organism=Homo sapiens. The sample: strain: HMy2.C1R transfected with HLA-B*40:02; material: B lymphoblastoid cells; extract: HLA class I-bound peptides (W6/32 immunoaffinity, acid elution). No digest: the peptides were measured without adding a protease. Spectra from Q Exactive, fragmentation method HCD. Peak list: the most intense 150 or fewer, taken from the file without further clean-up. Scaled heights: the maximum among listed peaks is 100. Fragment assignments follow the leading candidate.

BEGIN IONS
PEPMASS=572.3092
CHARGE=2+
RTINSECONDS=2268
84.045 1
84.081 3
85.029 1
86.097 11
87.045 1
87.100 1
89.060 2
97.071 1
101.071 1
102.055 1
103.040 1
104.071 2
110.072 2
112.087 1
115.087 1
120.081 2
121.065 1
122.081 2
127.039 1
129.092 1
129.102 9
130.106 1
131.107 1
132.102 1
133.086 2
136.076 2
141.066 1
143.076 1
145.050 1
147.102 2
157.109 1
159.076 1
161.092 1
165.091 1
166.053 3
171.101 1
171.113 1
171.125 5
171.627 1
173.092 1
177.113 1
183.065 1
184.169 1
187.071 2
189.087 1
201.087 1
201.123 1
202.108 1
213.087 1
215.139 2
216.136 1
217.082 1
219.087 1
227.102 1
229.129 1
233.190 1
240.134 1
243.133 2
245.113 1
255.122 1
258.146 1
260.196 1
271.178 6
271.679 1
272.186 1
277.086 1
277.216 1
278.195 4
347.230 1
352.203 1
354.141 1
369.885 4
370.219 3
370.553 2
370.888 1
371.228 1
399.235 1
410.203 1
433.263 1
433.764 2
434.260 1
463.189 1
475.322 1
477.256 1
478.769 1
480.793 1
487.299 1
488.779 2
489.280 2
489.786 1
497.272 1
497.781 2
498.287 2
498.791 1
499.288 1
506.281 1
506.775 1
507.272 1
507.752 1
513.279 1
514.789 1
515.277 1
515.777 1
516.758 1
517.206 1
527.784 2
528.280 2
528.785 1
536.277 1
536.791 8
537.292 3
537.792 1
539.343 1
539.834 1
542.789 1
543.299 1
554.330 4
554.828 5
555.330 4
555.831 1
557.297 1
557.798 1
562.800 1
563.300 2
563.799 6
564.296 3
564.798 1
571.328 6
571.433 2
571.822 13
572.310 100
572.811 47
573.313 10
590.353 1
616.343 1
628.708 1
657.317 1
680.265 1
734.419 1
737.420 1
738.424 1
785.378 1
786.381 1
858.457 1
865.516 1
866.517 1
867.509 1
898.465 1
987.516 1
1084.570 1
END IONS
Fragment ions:
y4+	487.299
y5+ +E	616.343
y7+ +IE	858.457
y8+ +E	987.516
b3+ +REI	399.235
b4+ +E	528.280
b5+ +E	657.317
b6+ +Q	785.378
b7+ +L	898.465
b8++ +R	527.784
y2-NH3+	229.129
precursor-H2O++	563.300
precursor-NH3++	563.799
precursor++	572.310
E-H2O immonium	84.045
L/I immonium	86.097
Q immonium	101.071
E immonium	102.055
R-NH3 immonium	112.087
L/I immonium 13C	87.100
precursor-NH3++ 13C	564.296
precursor-NH3++ 13C2	564.798
precursor++ 13C	572.811
precursor++ 13C2	573.313
b6+ 13C	786.381
What it could be: {"REIEEQLRA": "99%"}
Mods: none | Chemical formula: C47H82N16O17 | Share of listed intensity explained: 53% | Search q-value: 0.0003 | Taxon: Homo sapiens